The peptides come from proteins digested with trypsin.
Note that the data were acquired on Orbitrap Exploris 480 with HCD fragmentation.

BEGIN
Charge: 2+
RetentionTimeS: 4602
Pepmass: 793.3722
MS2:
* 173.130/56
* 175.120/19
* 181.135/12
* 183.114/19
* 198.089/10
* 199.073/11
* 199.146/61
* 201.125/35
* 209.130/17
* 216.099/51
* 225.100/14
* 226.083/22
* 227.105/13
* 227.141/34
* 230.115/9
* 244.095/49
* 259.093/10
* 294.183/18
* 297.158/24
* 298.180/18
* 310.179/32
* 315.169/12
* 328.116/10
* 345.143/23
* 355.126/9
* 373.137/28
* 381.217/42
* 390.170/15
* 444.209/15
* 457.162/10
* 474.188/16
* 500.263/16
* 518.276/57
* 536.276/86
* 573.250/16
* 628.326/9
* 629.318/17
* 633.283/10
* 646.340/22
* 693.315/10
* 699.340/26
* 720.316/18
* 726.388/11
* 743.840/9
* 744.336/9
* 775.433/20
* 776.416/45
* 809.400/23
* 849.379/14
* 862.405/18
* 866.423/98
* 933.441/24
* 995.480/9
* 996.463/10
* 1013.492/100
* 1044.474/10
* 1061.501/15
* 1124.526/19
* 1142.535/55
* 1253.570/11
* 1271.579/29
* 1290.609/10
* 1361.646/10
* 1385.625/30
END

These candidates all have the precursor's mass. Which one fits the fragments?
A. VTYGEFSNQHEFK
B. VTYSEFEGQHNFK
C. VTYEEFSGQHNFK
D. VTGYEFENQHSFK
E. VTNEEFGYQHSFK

Choose E, VTNEEFGYQHSFK.

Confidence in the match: 99%
Peaks accounted for: y2 +FK 294.183; y3 +S 381.217; y4 +H 518.276; y5 +Q 646.340; y6 +Y 809.400; y7 +G 866.423; y8 +F 1013.492; y9 +E 1142.535; y10 +E 1271.579; y11 +N 1385.625; y11^2 693.315; y12^2 +T 743.840; b2 +VT 201.125; b3 +N 315.169; b4 +E 444.209; b5 +E 573.250; y4-H2O 500.263; y5-H2O 628.326; y8-H2O 995.480; y8-NH3 996.463; y9-H2O 1124.526; y10-H2O 1253.570; b2-H2O 183.114; b3-H2O 297.158; a2 173.130; TN-H2O internal 198.089; TN internal 216.099; HS internal 225.100; NE-H2O internal 226.083; NE internal 244.095; EE internal 259.093; TNE internal 345.143; NEE-H2O internal 355.126; NEE internal 373.137; TNEE internal 474.188; y12^2+i 744.336